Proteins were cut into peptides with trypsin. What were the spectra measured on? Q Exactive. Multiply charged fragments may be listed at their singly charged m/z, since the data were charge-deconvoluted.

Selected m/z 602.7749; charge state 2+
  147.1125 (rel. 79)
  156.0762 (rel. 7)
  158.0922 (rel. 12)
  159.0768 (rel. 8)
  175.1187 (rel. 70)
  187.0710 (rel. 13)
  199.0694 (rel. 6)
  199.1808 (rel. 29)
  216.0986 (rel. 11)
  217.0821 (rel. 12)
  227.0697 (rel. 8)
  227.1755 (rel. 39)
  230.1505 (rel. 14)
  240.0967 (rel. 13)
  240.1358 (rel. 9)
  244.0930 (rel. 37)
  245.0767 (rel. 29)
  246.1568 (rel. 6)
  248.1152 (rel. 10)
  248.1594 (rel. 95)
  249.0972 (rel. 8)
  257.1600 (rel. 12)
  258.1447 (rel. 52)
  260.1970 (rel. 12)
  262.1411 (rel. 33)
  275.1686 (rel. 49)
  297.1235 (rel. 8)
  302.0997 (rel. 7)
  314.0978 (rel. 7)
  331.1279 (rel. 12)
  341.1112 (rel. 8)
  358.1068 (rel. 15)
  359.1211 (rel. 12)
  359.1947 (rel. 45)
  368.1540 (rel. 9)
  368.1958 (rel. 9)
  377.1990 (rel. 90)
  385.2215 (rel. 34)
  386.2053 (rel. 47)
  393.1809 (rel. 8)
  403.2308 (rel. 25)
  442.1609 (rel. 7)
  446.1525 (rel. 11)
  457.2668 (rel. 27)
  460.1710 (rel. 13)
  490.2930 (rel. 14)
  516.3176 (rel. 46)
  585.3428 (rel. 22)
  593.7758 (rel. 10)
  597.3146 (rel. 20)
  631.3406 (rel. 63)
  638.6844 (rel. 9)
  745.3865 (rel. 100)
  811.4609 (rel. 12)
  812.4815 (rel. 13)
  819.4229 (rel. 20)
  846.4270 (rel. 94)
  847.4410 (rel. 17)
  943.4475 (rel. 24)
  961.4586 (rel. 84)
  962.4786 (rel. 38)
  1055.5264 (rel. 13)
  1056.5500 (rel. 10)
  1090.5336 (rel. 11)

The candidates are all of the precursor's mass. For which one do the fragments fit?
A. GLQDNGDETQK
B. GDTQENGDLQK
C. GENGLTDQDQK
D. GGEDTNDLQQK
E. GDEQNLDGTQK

Which one? D, GGEDTNDLQQK.

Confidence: confident
Matched peaks:
147.1125 → y1
159.0768 → internal GE-28
187.0710 → internal GE
199.0694 → internal DT-18
216.0986 → a3
217.0821 → internal DT
244.0930 → b3
245.0767 → internal ED
257.1600 → y2-18
258.1447 → y2-17
275.1686 → y2
302.0997 → internal GED
331.1279 → a4
341.1112 → b4-18
359.1211 → b4
385.2215 → y3-18
386.2053 → y3-17
403.2308 → y3
442.1609 → b5-18
446.1525 → internal DTND
460.1710 → b5
516.3176 → y4
593.7758 → parent-18^2
631.3406 → y5
745.3865 → y6
846.4270 → y7
943.4475 → y8-18
961.4586 → y8